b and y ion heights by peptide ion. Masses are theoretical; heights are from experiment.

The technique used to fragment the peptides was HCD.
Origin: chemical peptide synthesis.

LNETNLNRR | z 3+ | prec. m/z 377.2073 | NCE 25
175.119(2%) y1
228.134(3%) b2
336.699(3%) y5++
387.222(13%) y6++
451.744(39%) y7++
508.765(100%) y8++

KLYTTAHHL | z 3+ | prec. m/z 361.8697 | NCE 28
132.102(11%) y1
136.078(59%) imm Y
203.614(7%) y3++
239.132(12%) y4++
242.186(8%) b2
269.161(100%) y2
289.656(7%) y5++
340.180(5%) y6++
405.250(16%) b3
406.220(48%) y3
421.711(6%) y7++
476.754(1%) b8++
477.257(44%) y4
478.253(10%) y8++
506.297(10%) b4
578.305(35%) y5
607.345(4%) b5
678.382(1%) b6
679.352(42%) y6
815.441(8%) b7
842.416(12%) y7

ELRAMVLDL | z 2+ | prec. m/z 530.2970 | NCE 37
132.102(54%) y1
247.129(49%) y2
399.235(10%) b3
470.272(7%) b4
601.313(50%) b5
700.381(100%) b6
813.465(40%) b7
928.492(68%) b8

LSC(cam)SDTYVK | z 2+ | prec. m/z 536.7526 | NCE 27
147.113(11%) y1
201.123(41%) b2
246.181(6%) y2
361.154(3%) b3
409.245(4%) y3
436.695(56%) y7++
480.211(25%) y8++
510.292(9%) y4
563.213(2%) b5
625.319(11%) y5
712.351(51%) y6
827.324(2%) b7
872.382(100%) y7
926.392(1%) b8
959.414(92%) y8